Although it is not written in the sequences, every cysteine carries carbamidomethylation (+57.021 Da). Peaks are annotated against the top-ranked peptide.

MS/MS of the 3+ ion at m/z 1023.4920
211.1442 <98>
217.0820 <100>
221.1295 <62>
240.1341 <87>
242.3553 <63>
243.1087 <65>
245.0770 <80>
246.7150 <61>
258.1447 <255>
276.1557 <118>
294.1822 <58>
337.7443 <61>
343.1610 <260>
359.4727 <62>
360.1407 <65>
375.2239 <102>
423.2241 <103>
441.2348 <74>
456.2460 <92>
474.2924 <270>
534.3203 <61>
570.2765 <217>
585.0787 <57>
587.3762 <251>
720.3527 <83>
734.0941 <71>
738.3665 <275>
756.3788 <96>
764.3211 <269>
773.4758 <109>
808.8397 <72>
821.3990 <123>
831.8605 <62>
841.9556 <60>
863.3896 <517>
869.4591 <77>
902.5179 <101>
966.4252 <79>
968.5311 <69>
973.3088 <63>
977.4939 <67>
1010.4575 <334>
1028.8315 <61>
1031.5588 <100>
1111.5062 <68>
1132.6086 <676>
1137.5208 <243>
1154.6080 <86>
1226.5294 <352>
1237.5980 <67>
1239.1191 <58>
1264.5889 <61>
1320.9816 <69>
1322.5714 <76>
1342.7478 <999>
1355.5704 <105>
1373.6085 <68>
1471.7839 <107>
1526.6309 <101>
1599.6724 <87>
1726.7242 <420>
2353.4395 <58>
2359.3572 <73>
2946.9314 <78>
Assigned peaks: 211.1442 -> int PI, 217.0820 -> int SE, 243.1087 -> int NGA, 245.0770 -> int DE, 258.1447 -> y2-H2O, 276.1557 -> y2, 360.1407 -> int TEE, 375.2239 -> y3, 441.2348 -> int EPIT, 474.2924 -> y4, 570.2765 -> int PITEE, 587.3762 -> y5, 764.3211 -> b6, 773.4758 -> y7, 863.3896 -> b7, 902.5179 -> y8, 1010.4575 -> b8, 1031.5588 -> y9, 1111.5062 -> b9, 1132.6086 -> y10, 1226.5294 -> b10, 1342.7478 -> y12, 1355.5704 -> b11, 1471.7839 -> y13, 1526.6309 -> b13, 1726.7242 -> b15
Leading candidate: FSERDEVFTDENGAEPITEESVIVVEK
Certainty: almost certain, 99%
Chemical formula: C133H206N32O51; Cleavages seen: 17 of 26; Neutral mass: 3067.454 Da; Stretches of unproven order: F1-E6, N12-G13, P16-I17, S21-V22, E26-K27

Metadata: The enzyme used for digestion was trypsin. Data were collected on Q Exactive.